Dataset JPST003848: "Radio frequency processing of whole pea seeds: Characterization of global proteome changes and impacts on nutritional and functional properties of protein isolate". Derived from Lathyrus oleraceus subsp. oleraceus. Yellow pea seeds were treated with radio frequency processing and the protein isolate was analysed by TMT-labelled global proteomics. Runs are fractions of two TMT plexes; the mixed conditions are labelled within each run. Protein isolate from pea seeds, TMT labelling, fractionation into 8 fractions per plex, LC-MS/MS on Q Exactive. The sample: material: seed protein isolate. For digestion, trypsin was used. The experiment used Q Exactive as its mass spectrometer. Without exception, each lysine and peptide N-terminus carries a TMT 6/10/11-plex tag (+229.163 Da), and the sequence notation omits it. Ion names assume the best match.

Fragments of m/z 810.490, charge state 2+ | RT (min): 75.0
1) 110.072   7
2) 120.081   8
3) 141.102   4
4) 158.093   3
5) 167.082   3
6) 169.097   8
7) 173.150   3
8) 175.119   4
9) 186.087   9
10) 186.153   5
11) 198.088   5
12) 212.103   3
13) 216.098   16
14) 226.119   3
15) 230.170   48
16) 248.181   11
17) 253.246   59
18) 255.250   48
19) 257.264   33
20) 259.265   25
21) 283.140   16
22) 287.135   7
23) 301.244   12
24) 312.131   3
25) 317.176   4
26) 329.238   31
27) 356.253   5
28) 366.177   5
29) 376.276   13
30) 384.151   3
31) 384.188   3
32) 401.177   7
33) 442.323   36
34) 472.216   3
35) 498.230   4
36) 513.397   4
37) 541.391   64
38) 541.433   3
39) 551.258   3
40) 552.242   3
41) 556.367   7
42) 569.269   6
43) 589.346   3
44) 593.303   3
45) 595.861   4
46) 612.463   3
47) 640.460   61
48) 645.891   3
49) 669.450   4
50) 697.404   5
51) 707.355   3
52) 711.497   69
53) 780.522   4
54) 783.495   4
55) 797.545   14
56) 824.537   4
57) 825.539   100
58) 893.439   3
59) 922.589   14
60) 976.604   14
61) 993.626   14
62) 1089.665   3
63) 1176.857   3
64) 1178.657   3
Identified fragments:
376.276: y1 +K
1178.657: y7
329.238: b1 +V
442.323: b2 +L
556.367: b3 +N
669.450: b4 +I
783.495: b5 +N
301.244: a1
120.081: imm. F
230.170: tag ion
Proposed sequence: VLNINWFQK
Confidence: 0.90
Alternatives: none
PTMs: only the fixed ones
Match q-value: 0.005
From protein: Signal peptidase complex subunit 3 (KIW84_055731, A0A9D4WYY2)
Position in protein: 43-51
Measured neutral mass: 1618.965 Da